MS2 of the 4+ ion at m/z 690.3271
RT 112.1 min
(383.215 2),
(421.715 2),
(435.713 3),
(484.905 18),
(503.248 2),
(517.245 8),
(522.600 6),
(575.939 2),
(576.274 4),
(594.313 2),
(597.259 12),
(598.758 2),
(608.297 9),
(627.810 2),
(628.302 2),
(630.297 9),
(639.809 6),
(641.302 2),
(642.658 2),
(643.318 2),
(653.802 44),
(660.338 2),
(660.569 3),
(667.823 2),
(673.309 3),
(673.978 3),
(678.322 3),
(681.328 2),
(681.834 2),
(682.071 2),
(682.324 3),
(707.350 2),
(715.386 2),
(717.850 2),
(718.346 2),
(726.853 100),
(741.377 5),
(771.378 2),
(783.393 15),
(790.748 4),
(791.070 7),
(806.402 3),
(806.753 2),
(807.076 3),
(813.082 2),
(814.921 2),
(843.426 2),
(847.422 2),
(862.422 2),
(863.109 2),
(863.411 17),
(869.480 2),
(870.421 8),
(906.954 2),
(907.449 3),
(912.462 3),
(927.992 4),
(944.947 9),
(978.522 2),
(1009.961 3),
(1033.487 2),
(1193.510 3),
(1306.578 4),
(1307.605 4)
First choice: LHYPMVEYC(+57.02)IPTTSGEDVRDFTK (confidence 90%)
Modifications: carbamidomethylation on C9
Chemical formula: C122H184N30O39S2
Theoretical neutral mass: 2757.2778 Da
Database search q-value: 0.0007
Source protein: Utrophin (Utrn, E9Q6R7)
Residues: 3107-3129
Taxon: Mus musculus
Neutral mass: 2757.279 Da
Marked peaks:
(383.215 2) y6++,
(421.715 2) none,
(435.713 3) b7++,
(484.905 18) y13+++,
(503.248 2) none,
(517.245 8) b8++,
(522.600 6) y14+++,
(575.939 2) y15+++,
(576.274 4) y15+++ iso1,
(594.313 2) none,
(597.259 12) b9++,
(598.758 2) none,
(608.297 9) none,
(627.810 2) y11++,
(628.302 2) none,
(630.297 9) y16+++,
(639.809 6) none,
(641.302 2) none,
(642.658 2) none,
(643.318 2) none,
(653.802 44) b10++,
(660.338 2) none,
(660.569 3) none,
(667.823 2) none,
(673.309 3) y17+++,
(673.978 3) none,
(678.322 3) y12++,
(681.328 2) none,
(681.834 2) none,
(682.071 2) none,
(682.324 3) none,
(707.350 2) none,
(715.386 2) none,
(717.850 2) y13-H2O++,
(718.346 2) y13-NH3++,
(726.853 100) y13++,
(741.377 5) b6,
(771.378 2) none,
(783.393 15) y14++,
(790.748 4) none,
(791.070 7) none,
(806.402 3) none,
(806.753 2) none,
(807.076 3) none,
(813.082 2) none,
(814.921 2) none,
(843.426 2) none,
(847.422 2) none,
(862.422 2) none,
(863.109 2) none,
(863.411 17) y15++,
(869.480 2) none,
(870.421 8) b7,
(906.954 2) none,
(907.449 3) none,
(912.462 3) none,
(927.992 4) none,
(944.947 9) y16++,
(978.522 2) none,
(1009.961 3) none,
(1033.487 2) b8,
(1193.510 3) b9,
(1306.578 4) b10,
(1307.605 4) none

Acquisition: Species: Mus musculus. Sample details: run type: fraction series; strain: C57BL/6; material: cerebellum; extract: synaptosome fraction; treatment: DSSO cross-linking; fraction: SCX fraction 18. For digestion, trypsin was used. Spectra were recorded on LTQ Orbitrap Elite using CID fragmentation.